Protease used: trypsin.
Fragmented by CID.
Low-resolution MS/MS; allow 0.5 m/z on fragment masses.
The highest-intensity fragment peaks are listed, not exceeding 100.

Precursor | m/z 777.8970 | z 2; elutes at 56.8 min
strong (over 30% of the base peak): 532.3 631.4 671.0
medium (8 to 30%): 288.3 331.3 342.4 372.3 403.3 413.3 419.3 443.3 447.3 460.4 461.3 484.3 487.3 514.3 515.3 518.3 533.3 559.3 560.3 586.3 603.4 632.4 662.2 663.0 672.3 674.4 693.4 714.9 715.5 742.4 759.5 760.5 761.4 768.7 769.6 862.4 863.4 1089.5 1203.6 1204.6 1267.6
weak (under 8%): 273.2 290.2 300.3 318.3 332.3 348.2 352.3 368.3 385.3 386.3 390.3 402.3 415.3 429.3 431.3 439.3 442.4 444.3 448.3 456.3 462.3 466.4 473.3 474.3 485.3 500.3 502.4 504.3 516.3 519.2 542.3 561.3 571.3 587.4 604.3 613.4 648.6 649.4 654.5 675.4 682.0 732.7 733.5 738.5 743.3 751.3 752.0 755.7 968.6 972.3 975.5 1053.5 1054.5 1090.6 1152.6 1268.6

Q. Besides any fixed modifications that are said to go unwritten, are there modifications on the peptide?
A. No modifications to list.

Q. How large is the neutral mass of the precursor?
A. The neutral mass is 1553.779 Da, from (m/z − 1.00728) × 2.

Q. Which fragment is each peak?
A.
y(2)	288.3
y(3)	403.3
y(4)	518.3
y(6)	674.4
y(7)	761.4
y(8)	862.4
y(9)	975.5
y(10)	1089.5
y(11)	1203.6
y(12)^2+	671.0
b(3)	352.3
b(4)	466.4
b(6)	693.4
b(11)	1152.6
b(12)	1267.6
y(3)-18	385.3
y(4)-18	500.3
y(4) isotope	519.2
y(10) isotope	1090.6
y(11) isotope	1204.6
b(12) isotope	1268.6

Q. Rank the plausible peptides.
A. TLHNNLTSGVDDLR, probability 0.99